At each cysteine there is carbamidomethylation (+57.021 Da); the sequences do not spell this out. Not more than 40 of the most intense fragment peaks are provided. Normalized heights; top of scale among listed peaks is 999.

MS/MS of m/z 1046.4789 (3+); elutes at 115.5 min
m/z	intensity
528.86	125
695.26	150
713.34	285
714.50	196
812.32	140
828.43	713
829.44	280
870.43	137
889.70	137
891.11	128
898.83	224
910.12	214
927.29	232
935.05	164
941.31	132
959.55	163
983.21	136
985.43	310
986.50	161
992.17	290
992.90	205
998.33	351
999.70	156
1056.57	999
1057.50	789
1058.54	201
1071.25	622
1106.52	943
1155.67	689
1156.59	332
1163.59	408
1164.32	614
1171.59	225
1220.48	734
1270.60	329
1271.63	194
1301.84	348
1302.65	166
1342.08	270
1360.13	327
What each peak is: [(828.43, "y7"), (959.55, "y8 +M"), (1056.57, "y9 +P"), (528.86, "y9++"), (1270.60, "y11 +DV"), (1106.52, "y20++"), (1163.59, "y21++ +D"), (1220.48, "y22++ +L"), (1301.84, "y23++ +Y"), (812.32, "b7"), (927.29, "b8 +D"), (998.33, "b9 +A"), (992.17, "b18++"), (713.34, "y6-H2O"), (983.21, "b18-H2O++"), (898.83, "b16++ or y16-H2O++"), (1155.67, "y10 or b21++"), (829.44, "y7 isotope"), (1057.50, "y9 isotope"), (1271.63, "y11 isotope")]
ID: SDAFDYLDAPVERVSMADVPMPYSHPVE
Probability: 90%
Elemental formula: C139H205N33O46S2 | Mass error: -0.3 ppm | Share of listed intensity explained: 63% | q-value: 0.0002 | Protein match: Pyruvate dehydrogenase E1 component subunit beta, mitochondrial (pdb1, Q09171) | Protein positions: 318-345 | Residues whose order the peaks leave open: S1-D5, P10-A17, P22-E28

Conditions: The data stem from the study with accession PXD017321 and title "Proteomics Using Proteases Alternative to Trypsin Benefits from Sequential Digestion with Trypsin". The sample comes from Schizosaccharomyces pombe OY26. Sample conditions: strain: oy26; material: whole cell lysate; extract: in-gel digest with GluC. The peptides result from digestion with Glu-C. Instrument = LTQ Orbitrap Elite; fragmentation = CID. Fragment masses are of low resolution, good to about 0.5 m/z.